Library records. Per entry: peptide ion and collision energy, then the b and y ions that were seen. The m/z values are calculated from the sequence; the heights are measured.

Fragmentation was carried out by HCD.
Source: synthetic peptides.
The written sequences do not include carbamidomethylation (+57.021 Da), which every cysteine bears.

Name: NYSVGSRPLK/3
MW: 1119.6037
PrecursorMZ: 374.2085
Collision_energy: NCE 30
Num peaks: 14
147.1128 18 y1
260.1969 2 y2
278.1135 4 b2
300.6950 2 y5++
329.2057 48 y6++
357.2496 5 y3
378.7400 36 y7++
422.2560 14 y8++
503.7876 1 y9++
513.3508 1 y4
600.3828 8 y5
657.4042 100 y6
756.4727 18 y7
843.5047 7 y8

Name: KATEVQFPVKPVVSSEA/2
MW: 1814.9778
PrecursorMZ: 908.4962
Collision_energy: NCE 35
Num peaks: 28
200.1394 31 b2
219.0975 9 y2
301.1870 18 b3
306.1296 16 y3
393.1616 9 y4
430.2296 31 b4
451.2425 3 b8++
492.2300 14 y5
529.2980 41 b5
564.8242 2 b10++
613.3506 18 b11++
657.3566 43 b6
662.8848 4 b12++
688.3512 70 y7
712.4190 5 b13++
758.4063 5 y14++
804.4250 100 b7
816.4462 34 y8
863.9724 3 b16++
901.4778 10 b8
1000.5462 54 b9
1012.5673 43 y10
1128.6411 17 b10
1159.6357 13 y11
1225.6940 2 b11
1287.6943 4 y12
1324.7623 5 b12
1386.7627 2 y13

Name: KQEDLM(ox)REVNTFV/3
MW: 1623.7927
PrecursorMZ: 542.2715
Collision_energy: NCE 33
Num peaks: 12
118.0863 81 y1
257.1608 6 b2
265.1547 24 y2
386.2034 5 b3
501.2303 13 b4
523.7504 20 b8++
573.2846 35 b9++
614.3144 5 b5
630.3061 100 b10++
680.8299 75 b11++
708.3563 8 y6
754.3641 9 b12++

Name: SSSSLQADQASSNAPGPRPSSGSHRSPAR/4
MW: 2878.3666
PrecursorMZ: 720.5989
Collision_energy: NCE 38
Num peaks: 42
172.1080 11 y3++
175.0713 27 b2
175.1190 26 y1
262.1034 3 b3
293.6746 2 y5++
343.2088 4 y3
349.1354 10 b4
362.2041 3 y6++
380.1953 4 y11+++
430.2408 8 y4
434.2308 12 y8++
462.2195 9 b5
477.7468 1 y9++
515.9379 12 y15+++
539.6170 7 y16+++
569.7892 13 y11++
577.6313 5 y17+++
590.2780 3 b6
606.6420 14 y18+++
635.6526 58 y19+++
659.3317 55 y20+++
661.3151 3 b7
702.0179 81 y21+++
724.8769 2 y14++
740.3602 78 y22+++
764.0392 100 y23+++
773.4033 12 y15++
806.7254 49 y24+++
808.9218 4 y16++
844.4201 6 y25+++
865.9433 8 y17++
867.4543 2 y8
873.4308 4 y26+++
902.4256 4 b28+++
902.4415 4 y27+++
909.4594 8 y18++
952.9753 16 y19++
988.4939 12 y20++
1035.4778 4 b22++
1052.5232 5 y21++
1110.0366 2 y22++
1145.5552 2 y23++

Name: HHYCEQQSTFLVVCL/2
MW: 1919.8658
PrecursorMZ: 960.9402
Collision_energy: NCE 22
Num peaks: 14
292.1326 46 y2
391.2010 37 y3
490.2694 8 y4
603.3535 6 y5
659.7671 12 b10++
716.3091 56 b11++
765.8433 100 b12++
815.3776 71 b13++
855.3203 2 b6
895.3929 30 b14++
1318.5270 8 b10
1431.6110 10 b11
1530.6794 16 b12
1629.7478 10 b13

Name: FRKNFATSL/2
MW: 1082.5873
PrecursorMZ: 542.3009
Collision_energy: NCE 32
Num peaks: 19
132.1019 36 y1
219.1339 100 y2
273.6610 1 b4++
304.1768 12 b2
320.1816 16 y3
347.1952 10 b5++
382.7137 22 b6++
390.7162 5 y7++
391.2187 2 y4
432.2718 5 b3
433.2376 23 b7++
476.7536 29 b8++
538.2871 1 y5
546.3147 18 b4
693.3831 28 b5
764.4202 80 b6
780.4250 6 y7
865.4679 30 b7
952.4999 9 b8

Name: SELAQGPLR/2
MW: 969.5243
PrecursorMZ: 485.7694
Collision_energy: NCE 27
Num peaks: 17
175.1190 6 y1
217.0819 100 b2
285.6715 8 y5++
288.2030 1 y2
321.1901 2 y6++
330.1660 47 b3
377.7321 16 y7++
385.2558 11 y3
401.2031 15 b4
442.2773 75 y4
529.2617 3 b5
570.3358 73 y5
586.2831 1 b6
641.3729 96 y6
754.4570 77 y7
796.4199 1 b8
883.4996 1 y8

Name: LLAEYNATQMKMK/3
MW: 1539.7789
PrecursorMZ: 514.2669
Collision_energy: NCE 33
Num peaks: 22
147.1128 68 y1
227.1754 88 b2
278.1533 49 y2
298.2125 10 b3
383.7011 5 y6++
406.2483 32 y3
419.2197 6 y7++
427.2551 3 b4
476.2411 24 y8++
537.2888 41 y4
557.7728 83 y9++
590.3184 3 b5
622.2941 34 y10++
657.8127 100 y11++
665.3473 37 y5
704.3614 6 b6
714.3547 27 y12++
766.3950 69 y6
837.4321 67 y7
951.4750 72 y8
1114.5383 49 y9
1243.5809 8 y10

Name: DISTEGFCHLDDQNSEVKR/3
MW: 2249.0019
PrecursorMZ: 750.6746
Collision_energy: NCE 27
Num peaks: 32
175.1190 5 y1
229.1183 26 b2
303.2139 1 y2
309.6821 1 y5++
316.1503 6 b3
366.7036 1 y6++
402.2823 1 y3
417.1980 1 b4
430.7329 2 y7++
488.2463 3 y8++
531.3250 1 y4
545.7598 1 y9++
546.2406 1 b5
602.3018 1 y10++
618.3569 3 y5
670.8313 3 y11++
732.3999 2 y6
750.8466 11 y12++
824.3808 6 y13++
852.8915 35 y14++
860.4584 5 y7
917.4128 21 y15++
967.9367 25 y16++
975.4854 3 y8
1011.4527 100 y17++
1047.4200 2 b9
1090.5123 4 y9
1160.5040 1 b10
1203.5964 2 y10
1275.5310 1 b11
1340.6553 1 y11
1390.5580 1 b12

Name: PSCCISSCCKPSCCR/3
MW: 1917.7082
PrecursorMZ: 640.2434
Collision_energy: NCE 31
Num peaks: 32
175.1190 3 y1
185.0921 12 b2
335.1496 2 y2
340.1362 7 y5++
345.1227 6 b3
404.1837 4 y6++
484.1990 3 y7++
495.1802 2 y3
505.1534 9 b4
564.2143 5 y8++
582.2123 6 y4
607.7303 9 y9++
618.2374 8 b5
651.2463 33 y10++
669.2589 1 b11++
679.2650 100 y5
705.2695 3 b6
707.7883 19 y11++
787.8036 30 y12++
792.3015 2 b7
807.3600 8 y6
867.8190 36 y13++
911.3350 62 y14++
952.3322 1 b8
967.3906 8 y7
1112.3628 2 b9
1127.4213 4 y8
1214.4534 5 y9
1240.4578 1 b10
1301.4854 11 y10
1414.5695 2 y11
1574.6001 1 y12

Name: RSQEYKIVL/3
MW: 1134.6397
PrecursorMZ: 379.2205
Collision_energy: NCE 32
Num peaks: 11
132.1019 88 y1
186.6031 4 b3++
231.1703 9 y2
244.1404 35 b2
372.1990 34 b3
453.2456 55 b7++
472.3493 7 y4
501.2416 74 b4
502.7798 12 b8++
664.3049 100 b5
792.3999 84 b6

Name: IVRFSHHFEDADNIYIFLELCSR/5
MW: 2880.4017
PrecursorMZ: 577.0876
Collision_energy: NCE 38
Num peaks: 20
175.1190 36 y1
213.1598 7 b2
262.1510 20 y2
422.1816 65 y3
439.2432 24 b7++
512.7774 15 b8++
535.2657 52 y4
577.2987 100 b9++
634.8122 38 b10++
664.3083 41 y5
670.3307 15 b11++
727.8442 52 b12++
740.4202 34 b6
777.3923 27 y6
784.8657 82 b13++
841.4077 23 b14++
877.4791 20 b7
922.9394 10 b15++
924.4608 39 y7
1037.5448 8 y8

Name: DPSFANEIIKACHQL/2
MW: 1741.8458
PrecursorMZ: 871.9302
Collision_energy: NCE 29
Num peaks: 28
132.1019 6 y1
213.0870 33 b2
260.1605 17 y2
300.1190 64 b3
397.2194 42 y3
447.1874 22 b4
518.2245 55 b5
557.2501 29 y4
613.3215 13 y10++
628.2872 52 y5
632.2675 13 b6
648.8401 10 y11++
722.3743 18 y12++
742.3536 18 b13++
756.3821 70 y6
761.3101 38 b7
765.8903 16 y13++
806.3828 40 b14++
814.4167 100 y14++
869.4662 69 y7
874.3941 26 b8
982.5502 36 y8
987.4782 12 b9
1111.5929 17 y9
1186.6102 7 b11
1225.6357 32 y10
1296.6729 33 y11
1443.7413 4 y12